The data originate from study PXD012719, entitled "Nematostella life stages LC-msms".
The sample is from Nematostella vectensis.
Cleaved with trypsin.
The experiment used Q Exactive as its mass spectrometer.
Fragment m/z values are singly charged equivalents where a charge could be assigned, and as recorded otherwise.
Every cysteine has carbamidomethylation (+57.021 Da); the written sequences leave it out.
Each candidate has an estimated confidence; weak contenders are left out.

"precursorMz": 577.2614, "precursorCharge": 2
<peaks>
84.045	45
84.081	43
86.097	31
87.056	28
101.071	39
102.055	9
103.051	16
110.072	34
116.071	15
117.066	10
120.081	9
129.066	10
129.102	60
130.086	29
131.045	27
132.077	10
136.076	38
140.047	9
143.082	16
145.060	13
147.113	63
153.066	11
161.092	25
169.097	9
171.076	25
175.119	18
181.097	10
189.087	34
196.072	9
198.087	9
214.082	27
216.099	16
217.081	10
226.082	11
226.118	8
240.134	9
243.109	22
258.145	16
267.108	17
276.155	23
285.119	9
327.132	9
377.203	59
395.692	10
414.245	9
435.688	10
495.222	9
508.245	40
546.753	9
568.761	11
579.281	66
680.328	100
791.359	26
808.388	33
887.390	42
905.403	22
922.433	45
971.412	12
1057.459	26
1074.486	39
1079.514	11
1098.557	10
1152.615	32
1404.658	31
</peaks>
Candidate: [Carbamyl]-STNQTAMTEK
Match confidence: 85%
PTMs: carbamylation on the N-terminus | Theoretical neutral mass: 1152.5081 Da | Matched intensity: 54% | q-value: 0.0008 | Measured neutral mass: 1152.508 Da | Order taken from the database: none
Assignments:
<peaks>
84.045	45 "E-H2O immonium"
84.081	43 "K-NH3 immonium"
86.097	31 "?"
87.056	28 "N immonium"
101.071	39 "Q immonium"
102.055	9 "E immonium"
103.051	16 "a(1)"
110.072	34 "?"
116.071	15 "?"
117.066	10 "?"
120.081	9 "?"
129.066	10 "?"
129.102	60 "y(1)-H2O"
130.086	29 "y(1)-NH3"
131.045	27 "b(1)"
132.077	10 "?"
136.076	38 "?"
140.047	9 "?"
143.082	16 "?"
145.060	13 "?"
147.113	63 "y(1)"
153.066	11 "?"
161.092	25 "?"
169.097	9 "?"
171.076	25 "?"
175.119	18 "?"
181.097	10 "?"
189.087	34 "?"
196.072	9 "?"
198.087	9 "?"
214.082	27 "b(2)-H2O"
216.099	16 "?"
217.081	10 "?"
226.082	11 "?"
226.118	8 "?"
240.134	9 "?"
243.109	22 "?"
258.145	16 "y(2)-H2O"
267.108	17 "?"
276.155	23 "y(2)"
285.119	9 "?"
327.132	9 "?"
377.203	59 "y(3)"
395.692	10 "y(7)-H2O++"
414.245	9 "?"
435.688	10 "?"
495.222	9 "?"
508.245	40 "y(4)"
546.753	9 "?"
568.761	11 "?"
579.281	66 "y(5)"
680.328	100 "y(6)"
791.359	26 "y(7)-NH3"
808.388	33 "y(7)"
887.390	42 "?"
905.403	22 "y(8)-NH3"
922.433	45 "y(8)"
971.412	12 "?"
1057.459	26 "?"
1074.486	39 "?"
1079.514	11 "?"
1098.557	10 "?"
1152.615	32 "?"
1404.658	31 "?"
</peaks>